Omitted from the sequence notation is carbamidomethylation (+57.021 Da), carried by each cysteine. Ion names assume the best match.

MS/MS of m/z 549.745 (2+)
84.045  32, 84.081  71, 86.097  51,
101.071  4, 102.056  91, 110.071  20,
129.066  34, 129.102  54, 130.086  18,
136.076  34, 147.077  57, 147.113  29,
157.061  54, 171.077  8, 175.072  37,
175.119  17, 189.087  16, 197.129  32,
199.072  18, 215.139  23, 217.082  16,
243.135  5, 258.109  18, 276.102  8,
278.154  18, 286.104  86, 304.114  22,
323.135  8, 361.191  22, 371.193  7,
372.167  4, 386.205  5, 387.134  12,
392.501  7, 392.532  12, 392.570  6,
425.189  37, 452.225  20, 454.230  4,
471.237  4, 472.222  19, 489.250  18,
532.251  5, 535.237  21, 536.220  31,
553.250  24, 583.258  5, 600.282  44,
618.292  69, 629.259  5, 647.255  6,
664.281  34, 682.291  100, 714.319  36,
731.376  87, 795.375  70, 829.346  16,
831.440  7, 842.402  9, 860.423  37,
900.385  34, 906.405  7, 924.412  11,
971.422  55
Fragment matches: y1 at 147.113, y2 at 278.154, y3 at 425.189, y4 at 553.250, y5 at 682.291, y6 at 795.375, y7 at 924.412, b2 at 175.072, b3 at 304.114, y1-H2O at 129.102, y1-NH3 at 130.086, y3-CH4SO at 361.191, y4-CH4SO at 489.250, y4-H2O at 535.237, y4-NH3 at 536.220, y5-CH4SO at 618.292, y5-H2O at 664.281, y6-CH4SO at 731.376, y7-CH4SO at 860.423, y7-H2O at 906.405, b2-H2O at 157.061, b3-H2O at 286.104, a2 at 147.077, internal IEQ at 371.193, imm E-H2O at 84.045, imm K-NH3 at 84.081, imm L/I at 86.097, imm Q at 101.071, imm E at 102.056
Peptide call: SSEIEQM[Oxidation]MK - 0.90; else SSEIEQMM[Oxidation]K - 0.05
The site of the modification is ambiguous.
Chemical formula: C43H75N11O18S2; Bonds covered: 7 of 8; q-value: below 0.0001; Neutral mass: 1097.475 Da
Another precursor seems to contribute: KAADFDNYR (2+), giving y1 at 175.119, b4 at 386.205, y3 at 452.225, y5 at 714.319, y6 at 829.346, y7 at 900.385, y8 at 971.422

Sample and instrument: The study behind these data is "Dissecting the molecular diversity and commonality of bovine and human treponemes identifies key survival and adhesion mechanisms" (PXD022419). Experimental condition: organism: Treponema phagedenis; material: cell pellet. The peptides result from digestion with trypsin. Acquisition was done on Q Exactive.